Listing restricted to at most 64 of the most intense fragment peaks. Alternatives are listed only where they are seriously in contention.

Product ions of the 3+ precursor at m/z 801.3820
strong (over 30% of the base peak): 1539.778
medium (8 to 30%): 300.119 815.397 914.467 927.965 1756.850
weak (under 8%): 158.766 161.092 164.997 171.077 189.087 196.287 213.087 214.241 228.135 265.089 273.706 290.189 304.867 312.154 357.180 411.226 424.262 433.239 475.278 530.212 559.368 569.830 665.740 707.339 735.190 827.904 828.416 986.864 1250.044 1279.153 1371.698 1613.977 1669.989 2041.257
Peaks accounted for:
433.239,y4
815.397,y8
914.467,y9
1371.698,y13
1539.778,y15
827.904,y16^2
927.965,y18^2
189.087,b2
171.077,b2-18
300.119,b3-18
530.212,b5-18
161.092,a2
213.087,int. DP
411.226,int. PALE
Shortlist:
- TSEETVTDPALENTVSSAHSAQK 0.90
Calculated monoisotopic mass: 2401.1245 Da; Precursor error: -0.1 ppm; Protein: Biorientation of chromosomes in cell division protein 1-like 1 (Bod1l, E9Q6J5); Precursor neutral mass: 2401.124 Da; Order not fixed by the main ion series: T1-S2, E3-T5, V6-T7, P9-A10, L11-T14, S16-H19, S20-K23

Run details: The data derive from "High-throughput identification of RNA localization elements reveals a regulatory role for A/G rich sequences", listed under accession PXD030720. This one is from Mus musculus. Sample conditions: material: RNA pull-down eluate from differentiated neuronal cell lysate; extract: desthiobiotinylated RNA affinity purification. Proteolysis: trypsin. The mass spectrometer was Q Exactive HF. Fragments with a clear isotope pattern were recalculated as singly charged ions.